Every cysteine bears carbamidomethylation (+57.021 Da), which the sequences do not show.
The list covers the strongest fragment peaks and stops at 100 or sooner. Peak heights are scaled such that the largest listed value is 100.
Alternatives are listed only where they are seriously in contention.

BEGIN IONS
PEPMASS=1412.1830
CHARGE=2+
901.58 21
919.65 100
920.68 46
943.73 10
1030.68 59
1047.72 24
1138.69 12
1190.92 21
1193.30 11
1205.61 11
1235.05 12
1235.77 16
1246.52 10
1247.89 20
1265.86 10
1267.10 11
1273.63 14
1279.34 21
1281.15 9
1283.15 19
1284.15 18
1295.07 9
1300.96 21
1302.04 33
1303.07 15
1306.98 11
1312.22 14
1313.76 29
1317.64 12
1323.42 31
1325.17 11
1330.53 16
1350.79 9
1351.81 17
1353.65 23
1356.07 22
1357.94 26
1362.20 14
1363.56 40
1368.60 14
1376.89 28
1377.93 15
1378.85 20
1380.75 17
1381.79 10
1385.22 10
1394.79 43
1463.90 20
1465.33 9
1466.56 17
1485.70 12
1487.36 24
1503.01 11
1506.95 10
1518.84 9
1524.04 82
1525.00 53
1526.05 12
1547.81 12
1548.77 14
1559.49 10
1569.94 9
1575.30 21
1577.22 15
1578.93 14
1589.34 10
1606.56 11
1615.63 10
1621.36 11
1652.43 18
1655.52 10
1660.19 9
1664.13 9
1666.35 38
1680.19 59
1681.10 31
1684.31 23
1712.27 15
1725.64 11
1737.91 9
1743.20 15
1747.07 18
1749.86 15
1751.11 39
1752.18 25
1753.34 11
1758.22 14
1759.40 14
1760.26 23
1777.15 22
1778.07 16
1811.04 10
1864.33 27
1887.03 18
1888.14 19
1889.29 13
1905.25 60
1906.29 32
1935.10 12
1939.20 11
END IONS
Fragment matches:
- 919.65: y9
- 1047.72: y10 +Q
- 1247.89: y12 +SI
- 1376.89: y13 +E
- 1524.04: y14 +F
- 1680.19: y16 +GV
- 1751.11: y17 +A
- 1864.33: y18 +I
- 1300.96: b14
- 1664.13: b17 +FES
- 1777.15: b18 +I
- 1905.25: b19 +Q
- 943.73: b10-NH3
- 920.68: y9 M+1
- 1377.93: y13 M+1
- 1525.00: y14 M+1
- 1681.10: y16 M+1
- 1752.18: y17 M+1
- 1778.07: b18 M+1
- 1906.29: b19 M+1
Proposed sequence: VAESNTATGEIAGVFESIQPSDTDLGSK 0.90
PTMs: none
Molecular formula: C119H191N31O48
Precursor error: +2.0 ppm
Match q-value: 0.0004
Order taken from the database: V1-E10, G13-V14, P20-K28

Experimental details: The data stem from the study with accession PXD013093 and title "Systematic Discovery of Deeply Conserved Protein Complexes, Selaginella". The sample was obtained from Selaginella moellendorffii. Experimental condition: run type: fraction series; material: green tissue; extract: native protein extract, size exclusion chromatography; fraction: SEC fraction 30. Cleaved with trypsin. Mass spectrometer used: Orbitrap Fusion Lumos. MS2 resolution: low (0.5 m/z tolerance).